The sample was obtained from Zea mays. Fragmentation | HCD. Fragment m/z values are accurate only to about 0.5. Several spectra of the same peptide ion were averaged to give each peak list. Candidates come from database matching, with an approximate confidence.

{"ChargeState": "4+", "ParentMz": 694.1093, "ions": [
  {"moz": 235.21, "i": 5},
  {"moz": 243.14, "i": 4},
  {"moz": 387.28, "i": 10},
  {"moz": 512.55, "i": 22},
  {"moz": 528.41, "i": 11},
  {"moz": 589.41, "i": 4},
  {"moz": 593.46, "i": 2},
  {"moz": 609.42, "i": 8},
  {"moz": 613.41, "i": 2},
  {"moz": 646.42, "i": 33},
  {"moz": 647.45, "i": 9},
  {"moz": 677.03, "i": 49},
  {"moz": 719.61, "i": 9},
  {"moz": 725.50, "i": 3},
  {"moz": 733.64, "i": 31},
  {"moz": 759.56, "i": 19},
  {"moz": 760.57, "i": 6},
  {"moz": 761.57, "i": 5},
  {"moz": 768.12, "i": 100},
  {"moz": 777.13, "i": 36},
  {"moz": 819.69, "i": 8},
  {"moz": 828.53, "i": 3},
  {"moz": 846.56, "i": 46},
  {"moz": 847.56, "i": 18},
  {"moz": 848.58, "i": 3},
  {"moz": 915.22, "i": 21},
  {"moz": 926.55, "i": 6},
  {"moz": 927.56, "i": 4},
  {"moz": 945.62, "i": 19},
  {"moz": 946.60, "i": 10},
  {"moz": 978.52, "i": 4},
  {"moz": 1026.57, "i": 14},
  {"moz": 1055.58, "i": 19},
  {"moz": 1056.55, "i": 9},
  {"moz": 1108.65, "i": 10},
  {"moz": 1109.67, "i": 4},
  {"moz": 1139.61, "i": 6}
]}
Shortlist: {"HINSHSLHEPEALSLYVSILEQEK": "strong"}
Modified residues: none
Matched intensity: 82%
Peak assignments:
646.42 → y5
759.56 → y6
846.56 → y7
945.62 → y8
1108.65 → y9
589.41 → b5
926.55 → b8
1055.58 → b9
528.41 → b9++
677.03 → b12++
733.64 → b13++
777.13 → b14++
915.22 → b16++
387.28 → y3-NH3
828.53 → y7-H2O
768.12 → b14-H2O++
647.45 → y5 isotope
760.57 → y6 isotope
847.56 → y7 isotope
946.60 → y8 isotope
1056.55 → b9 isotope
1109.67 → y9 isotope